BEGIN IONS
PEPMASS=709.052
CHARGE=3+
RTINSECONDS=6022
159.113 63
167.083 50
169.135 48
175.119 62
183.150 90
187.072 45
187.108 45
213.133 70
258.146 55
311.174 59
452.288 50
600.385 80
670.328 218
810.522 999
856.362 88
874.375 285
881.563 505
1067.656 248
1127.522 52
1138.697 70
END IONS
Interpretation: QMQQTAEGLASVAPILQLAR - strong
PTMs: none
Molecular formula: C91H157N27O29S
Explained intensity: 83%
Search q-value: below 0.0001
Matched peaks: {"159.11": "SV-CO internal", "175.12": "y1", "187.07": "EG internal", "187.11": "SV internal", "258.15": "ASV internal", "452.29": "PILQ internal", "600.39": "y5", "810.52": "y7", "856.36": "b8-H2O", "874.38": "b8", "881.56": "y8", "1067.66": "y10", "1127.52": "b11-H2O", "1138.70": "y11"}

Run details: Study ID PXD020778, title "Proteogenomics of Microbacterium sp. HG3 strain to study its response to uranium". The sample was sourced from Microbacterium sp. The proteins were cleaved with trypsin. These spectra were measured on Q Exactive HF.